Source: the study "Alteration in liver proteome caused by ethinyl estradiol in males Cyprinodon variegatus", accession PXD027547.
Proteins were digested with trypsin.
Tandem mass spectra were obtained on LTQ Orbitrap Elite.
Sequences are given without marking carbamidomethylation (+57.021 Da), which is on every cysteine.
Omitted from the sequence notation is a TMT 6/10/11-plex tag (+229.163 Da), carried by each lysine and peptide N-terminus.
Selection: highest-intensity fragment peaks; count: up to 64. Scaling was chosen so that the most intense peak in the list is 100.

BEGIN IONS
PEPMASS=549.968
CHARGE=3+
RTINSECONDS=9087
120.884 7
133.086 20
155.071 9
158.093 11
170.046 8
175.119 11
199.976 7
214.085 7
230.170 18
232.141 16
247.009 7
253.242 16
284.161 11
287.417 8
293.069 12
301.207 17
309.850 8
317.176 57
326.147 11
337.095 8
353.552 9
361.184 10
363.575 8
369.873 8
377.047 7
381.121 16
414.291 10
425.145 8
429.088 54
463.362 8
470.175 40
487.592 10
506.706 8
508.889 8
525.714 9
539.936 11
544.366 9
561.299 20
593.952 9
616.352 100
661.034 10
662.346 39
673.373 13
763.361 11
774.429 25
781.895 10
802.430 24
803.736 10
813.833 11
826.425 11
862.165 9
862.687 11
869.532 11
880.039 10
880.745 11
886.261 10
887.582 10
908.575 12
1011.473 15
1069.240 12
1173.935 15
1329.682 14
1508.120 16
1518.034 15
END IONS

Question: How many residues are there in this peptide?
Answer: Number of residues: 13.

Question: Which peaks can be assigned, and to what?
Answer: 175.12 [y1] | 232.14 [y2] | 361.18 [y3] | 561.30 [y5] | 662.35 [y6] | 301.21 [b1] | 414.29 [b2] | 616.35 [b4] | 802.43 [b5] | 158.09 [y1-NH3] | 1329.68 [y12-H2O] | 230.17 [tag ion]

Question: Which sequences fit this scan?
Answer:
#1 AISDWAITSLEGR (0.99)

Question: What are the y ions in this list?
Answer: y1, y2, y3, y5 and y6.

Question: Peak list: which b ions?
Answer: b1, b2, b4 and b5.

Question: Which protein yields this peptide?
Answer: BOS complex subunit NCLN (A0A3Q2G5M2), residues 192 to 204; it is shared, with other genes numbering 1.

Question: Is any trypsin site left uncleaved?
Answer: None were missed.